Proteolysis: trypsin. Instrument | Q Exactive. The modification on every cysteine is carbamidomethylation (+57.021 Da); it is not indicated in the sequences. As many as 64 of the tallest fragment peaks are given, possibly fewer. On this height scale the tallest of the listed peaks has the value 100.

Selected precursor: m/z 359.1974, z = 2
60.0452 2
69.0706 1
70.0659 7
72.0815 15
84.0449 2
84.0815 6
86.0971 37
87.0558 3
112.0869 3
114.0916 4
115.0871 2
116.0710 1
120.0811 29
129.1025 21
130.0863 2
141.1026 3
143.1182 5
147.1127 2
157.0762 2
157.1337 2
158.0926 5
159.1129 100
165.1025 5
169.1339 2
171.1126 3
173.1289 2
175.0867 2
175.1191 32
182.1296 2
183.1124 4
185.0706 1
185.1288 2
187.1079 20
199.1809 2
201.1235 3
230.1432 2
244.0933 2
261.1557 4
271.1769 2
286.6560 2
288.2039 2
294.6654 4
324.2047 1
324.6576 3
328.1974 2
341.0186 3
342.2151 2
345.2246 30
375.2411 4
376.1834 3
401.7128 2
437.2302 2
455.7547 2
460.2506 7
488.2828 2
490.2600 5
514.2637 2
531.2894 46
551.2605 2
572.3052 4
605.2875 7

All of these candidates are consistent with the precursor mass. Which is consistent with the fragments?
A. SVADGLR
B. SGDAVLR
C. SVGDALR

The answer is A.

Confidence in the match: almost certain
Peak identities: 60.0452 -> a1+; 72.0815 -> imm(V); 86.0971 -> imm(L/I); 112.0869 -> imm(R-NH3); 143.1182 -> int VA-CO; 158.0926 -> y1-NH3+; 159.1129 -> a2+; 171.1126 -> int VA; 175.1191 -> y1+; 187.1079 -> b2+; 244.0933 -> int ADG; 271.1769 -> y2-NH3+; 288.2039 -> y2+; 328.1974 -> y3-NH3+; 345.2246 -> y3+; 460.2506 -> y4+; 514.2637 -> y5-NH3+; 531.2894 -> y5+